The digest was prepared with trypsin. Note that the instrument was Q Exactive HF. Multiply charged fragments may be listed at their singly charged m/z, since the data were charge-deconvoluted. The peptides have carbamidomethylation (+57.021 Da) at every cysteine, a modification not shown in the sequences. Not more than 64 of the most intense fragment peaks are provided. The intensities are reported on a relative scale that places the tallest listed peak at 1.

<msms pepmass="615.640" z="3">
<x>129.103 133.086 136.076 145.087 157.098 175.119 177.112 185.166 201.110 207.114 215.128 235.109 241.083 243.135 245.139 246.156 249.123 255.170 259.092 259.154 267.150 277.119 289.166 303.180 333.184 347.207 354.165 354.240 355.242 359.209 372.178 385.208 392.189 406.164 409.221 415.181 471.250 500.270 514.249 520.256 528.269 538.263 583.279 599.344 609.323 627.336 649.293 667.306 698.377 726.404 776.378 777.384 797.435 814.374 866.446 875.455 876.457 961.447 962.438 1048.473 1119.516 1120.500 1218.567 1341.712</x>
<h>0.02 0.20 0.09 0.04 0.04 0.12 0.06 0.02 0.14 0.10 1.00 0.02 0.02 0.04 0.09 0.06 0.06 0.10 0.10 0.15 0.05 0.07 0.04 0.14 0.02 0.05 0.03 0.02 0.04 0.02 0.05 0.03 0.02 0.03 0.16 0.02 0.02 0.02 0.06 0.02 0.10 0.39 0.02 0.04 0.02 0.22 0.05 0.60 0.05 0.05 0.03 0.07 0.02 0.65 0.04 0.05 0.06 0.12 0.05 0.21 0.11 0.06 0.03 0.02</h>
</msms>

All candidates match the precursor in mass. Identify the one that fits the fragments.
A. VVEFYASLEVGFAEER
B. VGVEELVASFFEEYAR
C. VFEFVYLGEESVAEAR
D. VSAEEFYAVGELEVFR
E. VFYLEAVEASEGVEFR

B: VGVEELVASFFEEYAR. Count of matched b and y ions: 1 for A, 16 for B, 2 for C, 1 for D and 1 for E.

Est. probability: 99%
Ions assigned:
| m/z | ion |
|---|---|
| 814.374 | y(6) |
| 667.306 | y(5) |
| 538.263 | y(4) |
| 627.336 | b(6) |
| 1048.473 | y(8) |
| 409.221 | y(3) |
| 175.119 | y(1) |
| 961.447 | y(7) |
| 1119.516 | y(9) |
| 259.092 | int(EE) |
| 207.114 | int(SF-CO) |
| 136.076 | imm(Y) |
| 277.119 | int(FE) |
| 514.249 | b(5) |
| 246.156 | y(2) |
| 249.123 | int(FE-CO) |
| 372.178 | int(EEL) |
| 726.404 | b(7) |
| 649.293 | y(5)-H2O |
| 157.098 | b(2) |
| 599.344 | a(6) |
| 243.135 | int(EL) |
| 1218.567 | y(10) |
| 406.164 | int(FEE) |
| 354.165 | int(EEL-H2O) |
| 385.208 | b(4) |
| 609.323 | b(6)-H2O |
| 415.181 | int(GVEE) |
| 129.103 | a(2) |
| 241.083 | int(EE-H2O) |
| 520.256 | y(4)-H2O |
| 797.435 | b(8) |
| 235.109 | int(SF) |
| 392.189 | y(3)-NH3 |